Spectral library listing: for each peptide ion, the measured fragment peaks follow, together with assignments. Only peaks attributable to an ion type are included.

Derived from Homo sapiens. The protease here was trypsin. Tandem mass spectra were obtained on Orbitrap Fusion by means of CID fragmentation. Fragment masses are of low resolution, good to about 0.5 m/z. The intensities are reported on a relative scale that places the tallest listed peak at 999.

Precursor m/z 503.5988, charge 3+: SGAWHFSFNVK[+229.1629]
376.29 <999> (y1) / 377.28 <70> (y1 isotope) / 460.85 <59> (b8++) / 475.31 <234> (y2) / 476.30 <19> (y2 isotope) / 497.97 <604> (prec-H2O+++) / 509.00 <209> (b9-H2O++ or b9-NH3++) / 517.81 <320> (b9++) / 539.24 <40> (b5) / 540.31 <18> (b5 isotope)
567.39 <735> (b10++) / 589.34 <97> (y3) / 590.25 <28> (y3 isotope) / 647.54 <61> (y8++) / 682.98 <44> (y9++) / 686.20 <19> (b6) / 773.26 <63> (b7) / 920.37 <97> (b8) / 921.32 <27> (b8 isotope) / 1034.40 <74> (b9)
1035.40 <39> (b9 isotope)
Match confidence: secure

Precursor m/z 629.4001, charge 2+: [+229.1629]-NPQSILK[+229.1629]
316.11 <147> (a1) / 344.15 <665> (b1) / 376.20 <276> (y1) / 457.77 <83> (y6++) / 489.32 <225> (y2) / 552.25 <42> (b3-NH3) / 569.23 <95> (b3) / 602.33 <114> (y3) / 620.64 <391> (prec-H2O++) / 656.30 <77> (b4)
689.43 <215> (y4) / 741.42 <52> (a5) / 751.34 <58> (b5-H2O) / 769.39 <134> (b5) / 770.59 <44> (b5 isotope) / 800.41 <41> (y5-NH3) / 817.60 <35> (y5) / 865.43 <111> (b6-NH3) / 866.32 <56> (b6-NH3 isotope) / 882.51 <133> (b6)
914.53 <999> (y6) / 915.49 <105> (y6 isotope)
Match confidence: secure

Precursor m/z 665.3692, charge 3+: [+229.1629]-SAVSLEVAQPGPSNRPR
272.08 <179> (y2) / 440.87 <727> (y8++) / 487.33 <155> (b3) / 540.34 <99> (y10++) / 556.27 <152> (b4-H2O) / 574.29 <220> (b4) / 589.82 <949> (y11++) / 659.50 <655> (prec-H2O+++) / 687.28 <244> (b5) / 754.44 <115> (y14++)
766.32 <107> (y7-NH3) / 783.42 <121> (y7) / 788.42 <235> (a6) / 816.40 <999> (b6) / 817.42 <339> (b6 isotope) / 861.89 <268> (b15++) / 880.39 <661> (y8) / 881.33 <177> (y8 isotope) / 915.46 <302> (b7) / 916.44 <87> (b7 isotope)
986.48 <529> (b8) / 987.48 <196> (b8 isotope) / 1114.59 <356> (b9)
Match confidence: secure

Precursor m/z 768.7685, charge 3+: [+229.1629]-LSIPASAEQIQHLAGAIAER
543.39 <505> (b3) / 616.36 <240> (y6) / 687.30 <627> (y7) / 688.18 <264> (y7 isotope) / 752.76 <999> (b12++) / 800.42 <624> (y8) / 801.57 <333> (y8 isotope) / 809.34 <335> (b13++) / 836.05 <211> (b14-H2O++) / 844.93 <615> (b14++)
881.47 <485> (y17++) / 909.13 <351> (b16++) / 937.46 <552> (y9) / 938.56 <286> (y9 isotope) / 965.55 <233> (b17++) / 1065.63 <595> (y10 or b19++) / 1367.81 <199> (b11)
Match confidence: secure

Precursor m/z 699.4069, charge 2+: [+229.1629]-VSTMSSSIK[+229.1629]
301.13 <256> (a1) / 329.23 <373> (b1) / 376.29 <478> (y1) / 416.27 <152> (b2) / 489.30 <242> (y2 or a3) / 517.26 <218> (b3) / 576.40 <220> (y3) / 648.34 <249> (b4) / 663.38 <204> (y4) / 690.41 <666> (prec-H2O++)
735.33 <217> (b5) / 750.39 <415> (y5) / 751.42 <82> (y5 isotope) / 822.46 <159> (b6) / 881.40 <266> (y6) / 891.41 <115> (b7-H2O) / 909.33 <206> (b7) / 982.45 <234> (y7) / 1004.42 <256> (b8-H2O) / 1022.46 <166> (b8)
1069.48 <999> (y8) / 1070.50 <113> (y8 isotope)
Match confidence: secure